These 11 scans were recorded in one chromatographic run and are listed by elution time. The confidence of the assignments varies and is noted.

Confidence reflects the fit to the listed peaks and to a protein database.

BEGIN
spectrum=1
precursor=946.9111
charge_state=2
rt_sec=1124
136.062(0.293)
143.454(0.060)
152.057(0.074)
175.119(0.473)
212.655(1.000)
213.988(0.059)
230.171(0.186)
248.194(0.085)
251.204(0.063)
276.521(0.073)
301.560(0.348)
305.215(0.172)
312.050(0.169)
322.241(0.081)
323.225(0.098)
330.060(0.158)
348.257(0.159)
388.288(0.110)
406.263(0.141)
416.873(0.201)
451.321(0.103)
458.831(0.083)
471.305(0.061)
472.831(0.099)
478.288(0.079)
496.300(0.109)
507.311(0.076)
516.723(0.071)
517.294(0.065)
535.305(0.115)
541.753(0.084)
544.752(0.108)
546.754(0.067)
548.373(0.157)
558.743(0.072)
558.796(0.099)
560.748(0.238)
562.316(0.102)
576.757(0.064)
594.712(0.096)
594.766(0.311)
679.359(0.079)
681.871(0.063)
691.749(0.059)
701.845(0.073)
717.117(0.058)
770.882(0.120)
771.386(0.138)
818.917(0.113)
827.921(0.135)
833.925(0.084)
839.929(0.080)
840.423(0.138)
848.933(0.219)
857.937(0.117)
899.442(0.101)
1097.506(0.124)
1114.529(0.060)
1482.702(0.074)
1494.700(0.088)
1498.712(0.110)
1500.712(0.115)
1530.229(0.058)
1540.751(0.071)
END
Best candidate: [+304.2071]-TESGYGS[+79.9663]ESS[+79.9663]LRR
Conf.: uncertain
Other candidates: [+304.2071]-TESGYGSES[+79.9663]S[+79.9663]LRR (outside chance); [+304.2071]-TESGYGS[+79.9663]ES[+79.9663]SLRR (outside chance)
The site of the modification is ambiguous.
Annotated peaks, assuming the first: 175.12: y1, 305.22: cleaved tag, 406.26: b1, 507.31: a2, 517.29: b2-H2O, 535.31: b2, 558.74: y9-H3PO4^2, 679.36: b4, 899.44: b6, 1097.51: b8-H3PO4

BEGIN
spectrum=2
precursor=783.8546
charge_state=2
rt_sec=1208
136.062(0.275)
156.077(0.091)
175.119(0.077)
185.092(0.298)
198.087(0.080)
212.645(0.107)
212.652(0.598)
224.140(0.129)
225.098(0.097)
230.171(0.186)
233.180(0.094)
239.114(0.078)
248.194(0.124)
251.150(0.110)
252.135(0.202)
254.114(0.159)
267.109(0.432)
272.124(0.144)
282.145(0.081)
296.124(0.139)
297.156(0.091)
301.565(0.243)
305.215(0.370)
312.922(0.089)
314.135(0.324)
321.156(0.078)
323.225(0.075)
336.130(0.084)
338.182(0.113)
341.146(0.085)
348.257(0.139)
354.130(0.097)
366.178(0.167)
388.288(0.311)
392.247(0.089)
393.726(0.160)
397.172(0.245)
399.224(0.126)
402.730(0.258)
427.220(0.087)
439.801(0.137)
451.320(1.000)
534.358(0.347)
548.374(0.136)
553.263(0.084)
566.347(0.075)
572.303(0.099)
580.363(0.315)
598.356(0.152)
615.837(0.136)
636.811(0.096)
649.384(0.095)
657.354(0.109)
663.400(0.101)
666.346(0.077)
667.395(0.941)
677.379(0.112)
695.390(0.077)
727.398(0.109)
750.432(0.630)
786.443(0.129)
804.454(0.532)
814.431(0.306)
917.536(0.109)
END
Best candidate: [+42.0106]-AASS[+79.9663]SQVSEM[+15.9949]K[+304.2071]
Conf.: uncertain
Other candidates: [+42.0106]-AASSS[+79.9663]QVSEM[+15.9949]K[+304.2071] (uncertain); [+42.0106]-AAS[+79.9663]SSQVSEM[+15.9949]K[+304.2071] (outside chance)
The site of the modification is ambiguous.
Annotated peaks, assuming the first: 185.09: b2, 254.11: b3-H2O, 272.12: b3, 305.22: cleaved tag, 341.15: b4-H3PO4, 451.32: y1, 534.36: y2-CH4SO, 598.36: y2, 663.40: y3-CH4SO, 727.40: y3, 750.43: y4-CH4SO, 814.43: y4

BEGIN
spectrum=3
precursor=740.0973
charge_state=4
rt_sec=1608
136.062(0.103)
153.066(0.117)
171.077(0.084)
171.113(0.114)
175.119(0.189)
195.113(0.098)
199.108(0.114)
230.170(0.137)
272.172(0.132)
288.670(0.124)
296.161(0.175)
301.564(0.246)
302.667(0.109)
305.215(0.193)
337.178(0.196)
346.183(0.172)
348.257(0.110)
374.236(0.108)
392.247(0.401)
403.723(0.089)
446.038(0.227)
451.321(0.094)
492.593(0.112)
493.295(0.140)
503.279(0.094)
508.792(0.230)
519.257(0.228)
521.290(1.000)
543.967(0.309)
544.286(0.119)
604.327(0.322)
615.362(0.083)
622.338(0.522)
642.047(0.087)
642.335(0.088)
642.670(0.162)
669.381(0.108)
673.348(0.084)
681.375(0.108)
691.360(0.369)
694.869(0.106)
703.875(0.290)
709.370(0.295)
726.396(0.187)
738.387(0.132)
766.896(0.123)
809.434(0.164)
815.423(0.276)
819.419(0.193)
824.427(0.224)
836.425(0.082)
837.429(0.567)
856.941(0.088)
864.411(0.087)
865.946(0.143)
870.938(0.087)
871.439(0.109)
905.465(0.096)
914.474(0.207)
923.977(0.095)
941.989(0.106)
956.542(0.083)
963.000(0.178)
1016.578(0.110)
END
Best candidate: [+304.2071]-SETSQPPTPGS[+79.9663]PSHS[+79.9663]PLHSGPRPR
Conf.: outside chance
Other candidates: [+304.2071]-SETSQPPT[+79.9663]PGSPSHS[+79.9663]PLHSGPRPR (outside chance); [+304.2071]-SETSQPPTPGS[+79.9663]PS[+79.9663]HSPLHSGPRPR (outside chance); [+304.2071]-SETSQPPT[+79.9663]PGSPS[+79.9663]HSPLHSGPRPR (outside chance)
The site of the modification is ambiguous.
Annotated peaks, assuming the first: 171.11: internal-PT-CO, 175.12: y1, 195.11: internal-PP, 199.11: internal-PT, 272.17: y2, 296.16: internal-PPT, 305.22: cleaved tag, 392.25: b1, 403.72: y7^2, 493.30: a2, 503.28: b2-H2O, 508.79: y9^2, 521.29: b2, 604.33: b3-H2O, 622.34: b3, 669.38: y6, 681.38: a4, 691.36: b4-H2O, 703.88: y13-H3PO4^2, 709.37: b4, 809.43: a5, 819.42: b5-H2O, 837.43: b5, 864.41: y16-H3PO4^2, 1016.58: y9

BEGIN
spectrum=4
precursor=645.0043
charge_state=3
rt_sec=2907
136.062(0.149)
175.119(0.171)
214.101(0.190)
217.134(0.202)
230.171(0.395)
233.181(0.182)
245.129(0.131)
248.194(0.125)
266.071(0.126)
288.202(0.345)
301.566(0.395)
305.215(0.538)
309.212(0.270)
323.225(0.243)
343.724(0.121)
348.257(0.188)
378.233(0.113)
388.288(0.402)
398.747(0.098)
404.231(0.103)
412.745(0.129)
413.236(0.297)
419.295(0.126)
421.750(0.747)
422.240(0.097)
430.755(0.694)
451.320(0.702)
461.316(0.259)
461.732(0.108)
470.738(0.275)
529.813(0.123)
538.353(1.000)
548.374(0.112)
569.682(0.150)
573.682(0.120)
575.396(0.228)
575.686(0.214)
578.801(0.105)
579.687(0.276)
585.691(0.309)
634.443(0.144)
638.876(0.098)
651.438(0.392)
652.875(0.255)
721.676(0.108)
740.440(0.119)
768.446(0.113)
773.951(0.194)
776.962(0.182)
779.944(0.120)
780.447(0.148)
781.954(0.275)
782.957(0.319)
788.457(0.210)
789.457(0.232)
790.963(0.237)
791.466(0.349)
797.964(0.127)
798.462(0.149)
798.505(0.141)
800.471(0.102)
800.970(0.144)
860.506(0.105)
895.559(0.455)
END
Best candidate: [+304.2071]-RRS[+79.9663]SS[+79.9663]PFLSK[+304.2071]
Conf.: probable
Other candidates: [+304.2071]-RRS[+79.9663]S[+79.9663]SPFLSK[+304.2071] (outside chance); [+304.2071]-RRSS[+79.9663]S[+79.9663]PFLSK[+304.2071] (outside chance)
The site of the modification is ambiguous.
Precursor error: +1.6 ppm
Annotated peaks, assuming the first: 305.22: cleaved tag, 309.21: b2^2, 343.72: b3-H3PO4^2, 451.32: y1, 461.32: b1, 470.74: b5-H3PO4^2, 538.35: y2, 651.44: y3, 798.51: y4, 895.56: y5

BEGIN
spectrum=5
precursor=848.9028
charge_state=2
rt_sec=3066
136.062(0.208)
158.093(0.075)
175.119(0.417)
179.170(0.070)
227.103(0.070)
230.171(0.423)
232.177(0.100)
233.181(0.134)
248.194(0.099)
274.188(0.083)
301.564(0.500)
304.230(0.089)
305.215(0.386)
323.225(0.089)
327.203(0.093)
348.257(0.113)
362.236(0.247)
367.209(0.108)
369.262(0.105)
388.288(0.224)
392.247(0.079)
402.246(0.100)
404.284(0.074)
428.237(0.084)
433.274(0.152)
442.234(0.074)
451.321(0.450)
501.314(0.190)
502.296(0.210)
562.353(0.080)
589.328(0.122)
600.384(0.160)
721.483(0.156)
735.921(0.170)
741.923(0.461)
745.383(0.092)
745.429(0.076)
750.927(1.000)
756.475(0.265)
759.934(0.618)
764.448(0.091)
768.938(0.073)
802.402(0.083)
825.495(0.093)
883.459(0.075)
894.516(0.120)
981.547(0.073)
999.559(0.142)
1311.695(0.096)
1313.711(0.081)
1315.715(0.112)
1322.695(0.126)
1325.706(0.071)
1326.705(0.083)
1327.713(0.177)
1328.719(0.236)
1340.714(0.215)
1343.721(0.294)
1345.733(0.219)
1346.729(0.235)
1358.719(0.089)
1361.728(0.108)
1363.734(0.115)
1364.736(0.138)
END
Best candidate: [+304.2071]-GAS[+79.9663]SSS[+79.9663]GVVVQVR
Conf.: probable
Other candidates: [+304.2071]-GAS[+79.9663]SS[+79.9663]SGVVVQVR (outside chance)
The site of the modification is ambiguous.
Precursor error: -0.5 ppm
Annotated peaks, assuming the first: 158.09: y1-NH3, 175.12: y1, 274.19: y2, 305.22: cleaved tag, 362.24: b1, 402.25: y3, 433.27: b2, 501.31: y4, 502.30: b3-H3PO4, 589.33: b4-H3PO4, 600.38: y5, 756.48: y7, 825.50: y8-H3PO4, 999.56: y10-H3PO4

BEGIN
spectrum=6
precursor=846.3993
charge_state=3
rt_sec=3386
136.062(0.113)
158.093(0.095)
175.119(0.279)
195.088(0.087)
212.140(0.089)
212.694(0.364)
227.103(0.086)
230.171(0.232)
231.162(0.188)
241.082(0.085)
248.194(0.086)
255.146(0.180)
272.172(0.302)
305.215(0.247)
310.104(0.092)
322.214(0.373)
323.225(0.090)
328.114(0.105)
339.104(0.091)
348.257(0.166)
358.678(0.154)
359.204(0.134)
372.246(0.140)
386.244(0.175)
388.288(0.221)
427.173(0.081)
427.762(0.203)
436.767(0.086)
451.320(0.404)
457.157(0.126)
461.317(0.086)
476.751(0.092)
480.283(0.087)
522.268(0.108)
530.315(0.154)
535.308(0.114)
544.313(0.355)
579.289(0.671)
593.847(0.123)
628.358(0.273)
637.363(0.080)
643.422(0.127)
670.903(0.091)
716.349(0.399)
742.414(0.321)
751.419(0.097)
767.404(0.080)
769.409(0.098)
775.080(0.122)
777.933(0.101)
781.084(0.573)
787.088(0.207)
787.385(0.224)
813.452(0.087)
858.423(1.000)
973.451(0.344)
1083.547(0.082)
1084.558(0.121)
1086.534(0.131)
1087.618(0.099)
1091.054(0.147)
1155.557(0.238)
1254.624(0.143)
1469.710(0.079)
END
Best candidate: [+304.2071]-RIS[+79.9663]QTSQVS[+79.9663]IDAAHGYSPR
Conf.: secure
Other candidates: nothing close
Precursor error: -1.4 ppm
Annotated peaks: 158.09: y1-NH3, 175.12: y1, 195.09: internal-HG, 231.16: b1^2, 255.15: y2-NH3, 272.17: y2, 305.22: cleaved tag, 322.21: b3-H3PO4^2, 358.68: y6^2, 359.20: y3, 386.24: b4-H3PO4^2, 436.77: b5-H3PO4^2, 461.32: b1, 476.75: b5-H2O^2, 480.28: b6-H3PO4^2, 522.27: y4, 544.31: b7-H3PO4^2, 579.29: y5, 593.85: b8-H3PO4^2, 643.42: b3-H3PO4, 716.35: y6, 787.39: y7, 858.42: y8, 973.45: y9, 1086.53: y10, 1087.62: b7-H3PO4, 1155.56: y11-H3PO4, 1254.62: y12-H3PO4, 1469.71: y14-H3PO4

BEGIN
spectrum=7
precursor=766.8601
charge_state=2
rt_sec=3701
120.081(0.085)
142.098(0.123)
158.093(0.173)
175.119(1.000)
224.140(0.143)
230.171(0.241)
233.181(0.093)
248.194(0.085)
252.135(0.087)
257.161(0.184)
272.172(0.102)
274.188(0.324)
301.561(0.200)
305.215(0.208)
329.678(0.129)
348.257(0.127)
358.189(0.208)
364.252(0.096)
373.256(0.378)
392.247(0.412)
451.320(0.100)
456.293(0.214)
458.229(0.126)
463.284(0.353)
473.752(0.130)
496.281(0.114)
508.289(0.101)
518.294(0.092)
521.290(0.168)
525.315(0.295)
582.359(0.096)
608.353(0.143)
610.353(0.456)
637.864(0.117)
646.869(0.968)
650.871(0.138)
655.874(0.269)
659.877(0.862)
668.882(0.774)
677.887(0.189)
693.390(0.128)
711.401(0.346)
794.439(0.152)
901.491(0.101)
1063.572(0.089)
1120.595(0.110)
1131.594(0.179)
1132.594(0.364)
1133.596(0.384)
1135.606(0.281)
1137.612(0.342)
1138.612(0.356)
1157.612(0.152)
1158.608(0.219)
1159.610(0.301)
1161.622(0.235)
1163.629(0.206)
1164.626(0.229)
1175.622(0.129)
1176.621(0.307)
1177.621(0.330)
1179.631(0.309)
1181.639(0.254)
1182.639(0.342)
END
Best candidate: [+304.2071]-SAFTTS[+79.9663]T[+79.9663]VVR
Conf.: uncertain
Other candidates: [+304.2071]-SAFTT[+79.9663]ST[+79.9663]VVR (outside chance)
The site of the modification is ambiguous.
Annotated peaks, assuming the first: 120.08: Imm-F, 158.09: y1-NH3, 175.12: y1, 257.16: y2-NH3, 274.19: y2, 305.22: cleaved tag, 364.25: a1, 373.26: y3, 392.25: b1, 456.29: y4-H3PO4, 463.28: b2, 582.36: a3, 610.35: b3, 693.39: b4-H2O, 711.40: b4, 794.44: b5-H2O

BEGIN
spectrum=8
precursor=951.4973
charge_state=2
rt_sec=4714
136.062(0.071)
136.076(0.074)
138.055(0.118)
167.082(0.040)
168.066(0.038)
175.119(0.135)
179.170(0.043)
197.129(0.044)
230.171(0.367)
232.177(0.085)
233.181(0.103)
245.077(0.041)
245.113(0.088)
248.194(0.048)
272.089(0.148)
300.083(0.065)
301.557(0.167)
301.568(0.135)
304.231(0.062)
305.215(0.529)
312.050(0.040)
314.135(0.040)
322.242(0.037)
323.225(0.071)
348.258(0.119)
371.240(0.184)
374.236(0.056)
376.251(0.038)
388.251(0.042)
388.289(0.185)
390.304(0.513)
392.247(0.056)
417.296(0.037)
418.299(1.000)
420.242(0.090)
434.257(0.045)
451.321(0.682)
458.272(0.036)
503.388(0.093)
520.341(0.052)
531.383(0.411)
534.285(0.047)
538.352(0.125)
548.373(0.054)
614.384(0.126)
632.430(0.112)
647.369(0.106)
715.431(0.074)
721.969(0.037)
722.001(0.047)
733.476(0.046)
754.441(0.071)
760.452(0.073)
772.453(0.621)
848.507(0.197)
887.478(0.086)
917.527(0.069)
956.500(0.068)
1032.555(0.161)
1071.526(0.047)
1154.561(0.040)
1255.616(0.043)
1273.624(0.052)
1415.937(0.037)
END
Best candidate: [+304.2071]-LITTDS[+79.9663]DGTYK[+304.2071]
Conf.: secure
Other candidates: nothing close
Precursor error: +6.3 ppm
Annotated peaks: 136.08: Imm-Y, 305.22: cleaved tag, 390.30: a1, 418.30: b1, 451.32: y1, 503.39: a2, 531.38: b2, 614.38: y2, 632.43: b3, 715.43: y3, 733.48: b4, 754.44: y4-H2O, 772.45: y4, 848.51: b5, 887.48: y5, 917.53: b6-H3PO4, 956.50: y6-H3PO4, 1032.56: b7-H3PO4, 1071.53: y7-H3PO4, 1273.62: y9-H3PO4

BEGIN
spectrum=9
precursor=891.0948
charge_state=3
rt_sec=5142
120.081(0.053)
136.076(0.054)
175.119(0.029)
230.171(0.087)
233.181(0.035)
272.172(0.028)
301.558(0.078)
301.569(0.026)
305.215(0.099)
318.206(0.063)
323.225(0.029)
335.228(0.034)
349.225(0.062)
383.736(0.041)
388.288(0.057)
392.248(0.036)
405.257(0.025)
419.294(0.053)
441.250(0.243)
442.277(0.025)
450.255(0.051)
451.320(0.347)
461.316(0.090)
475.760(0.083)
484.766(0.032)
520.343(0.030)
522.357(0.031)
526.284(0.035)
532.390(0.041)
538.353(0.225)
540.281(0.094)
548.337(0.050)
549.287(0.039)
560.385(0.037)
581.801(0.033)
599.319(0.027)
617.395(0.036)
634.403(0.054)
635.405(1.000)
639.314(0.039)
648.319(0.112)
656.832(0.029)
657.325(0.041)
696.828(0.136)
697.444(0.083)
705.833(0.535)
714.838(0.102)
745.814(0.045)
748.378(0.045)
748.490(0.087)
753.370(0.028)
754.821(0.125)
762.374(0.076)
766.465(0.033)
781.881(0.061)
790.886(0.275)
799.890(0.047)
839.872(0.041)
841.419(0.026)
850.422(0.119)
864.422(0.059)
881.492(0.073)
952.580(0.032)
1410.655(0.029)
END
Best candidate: [+304.2071]-RVHS[+79.9663]DSET[+79.9663]DDIGFIPSK[+304.2071]
Conf.: secure
Other candidates: nothing close
Precursor error: +1.4 ppm
Annotated peaks: 120.08: Imm-F, 305.22: cleaved tag, 318.21: y3^2, 349.23: b3^2, 383.74: b4-H3PO4^2, 441.25: b5-H3PO4^2, 451.32: y1, 461.32: b1, 484.77: b6-H3PO4^2, 520.34: y2-H2O, 532.39: a2, 538.35: y2, 549.29: b7-H3PO4^2, 560.39: b2, 617.40: y3-H2O, 635.41: y3, 697.44: b3, 748.49: y4, 754.82: b10-H3PO4^2, 766.47: b4-H3PO4, 839.87: b12-H3PO4^2, 881.49: b5-H3PO4, 952.58: y6

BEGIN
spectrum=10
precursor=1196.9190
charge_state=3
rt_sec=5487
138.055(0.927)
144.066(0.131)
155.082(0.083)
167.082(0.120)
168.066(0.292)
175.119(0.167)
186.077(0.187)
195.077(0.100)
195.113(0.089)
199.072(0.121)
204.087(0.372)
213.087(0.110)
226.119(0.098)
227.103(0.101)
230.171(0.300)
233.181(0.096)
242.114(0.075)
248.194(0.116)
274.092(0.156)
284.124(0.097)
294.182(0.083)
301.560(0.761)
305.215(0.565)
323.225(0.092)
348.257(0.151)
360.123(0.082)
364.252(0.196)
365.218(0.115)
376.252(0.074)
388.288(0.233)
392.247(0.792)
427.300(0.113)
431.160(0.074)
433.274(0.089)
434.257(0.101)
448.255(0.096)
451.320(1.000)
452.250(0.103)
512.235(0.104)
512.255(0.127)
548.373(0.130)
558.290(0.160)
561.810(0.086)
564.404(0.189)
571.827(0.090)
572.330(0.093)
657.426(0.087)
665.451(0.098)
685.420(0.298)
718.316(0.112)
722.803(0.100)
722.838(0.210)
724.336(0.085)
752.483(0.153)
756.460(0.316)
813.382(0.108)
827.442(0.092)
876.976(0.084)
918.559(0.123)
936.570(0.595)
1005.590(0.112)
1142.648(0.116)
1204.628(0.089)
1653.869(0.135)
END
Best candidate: [+304.2071]-SPPVAM[+15.9949]ETASTGM[+15.9949]AAVPDALDHS[+79.9663]PSSTLK[+304.2071]
Conf.: probable
Other candidates: nothing close
Precursor error: -0.9 ppm
Annotated peaks: 284.12: internal-PDA, 294.18: internal-PPV, 305.22: cleaved tag, 364.25: a1, 365.22: internal-PPVA, 392.25: b1, 451.32: y1, 512.24: internal-PDALD, 512.26: internal-PPVAM[+15.9949], 564.40: y2, 571.83: y8-H3PO4^2, 572.33: y8-H3PO4^2 isotope, 657.43: a4, 665.45: y3, 685.42: b4, 752.48: y4, 756.46: b5, 827.44: y13-H3PO4^2, 876.98: y14-H3PO4^2, 918.56: y6-H2O, 936.57: y6, 1005.59: y7-H3PO4, 1142.65: y8-H3PO4, 1204.63: b9, 1653.87: y13-H3PO4

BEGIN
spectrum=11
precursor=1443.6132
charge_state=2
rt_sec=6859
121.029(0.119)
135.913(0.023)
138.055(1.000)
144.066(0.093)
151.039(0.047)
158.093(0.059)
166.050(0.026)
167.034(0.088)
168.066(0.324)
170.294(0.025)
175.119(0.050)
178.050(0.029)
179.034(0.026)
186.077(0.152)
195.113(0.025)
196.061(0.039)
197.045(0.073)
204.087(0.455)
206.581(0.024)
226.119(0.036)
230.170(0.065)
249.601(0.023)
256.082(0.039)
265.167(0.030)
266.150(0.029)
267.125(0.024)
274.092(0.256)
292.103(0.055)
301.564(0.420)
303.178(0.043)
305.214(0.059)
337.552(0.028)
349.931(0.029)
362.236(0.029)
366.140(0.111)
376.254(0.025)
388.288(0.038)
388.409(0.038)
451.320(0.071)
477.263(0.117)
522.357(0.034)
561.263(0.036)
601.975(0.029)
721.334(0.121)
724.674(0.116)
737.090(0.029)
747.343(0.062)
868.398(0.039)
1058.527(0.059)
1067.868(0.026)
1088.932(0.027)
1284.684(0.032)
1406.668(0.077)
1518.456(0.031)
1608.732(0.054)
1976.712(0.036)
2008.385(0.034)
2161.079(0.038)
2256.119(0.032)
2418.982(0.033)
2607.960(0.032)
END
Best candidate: [+304.2071]-GDEDFQS[+79.9663]DSDSFNPTLWEEQR
Conf.: probable
Other candidates: nothing close
Precursor error: +4.5 ppm
Annotated peaks: 158.09: y1-NH3, 175.12: y1, 303.18: y2, 305.21: cleaved tag, 362.24: b1, 477.26: b2, 561.26: y4, 721.33: b4, 747.34: y5, 868.40: b5, 1058.53: y8, 1406.67: y11, 1608.73: y13

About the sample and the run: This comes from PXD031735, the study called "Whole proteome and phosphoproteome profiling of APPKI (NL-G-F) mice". The sample was obtained from Mus musculus. Proteolysis: trypsin. Acquired on Q Exactive HF with HCD.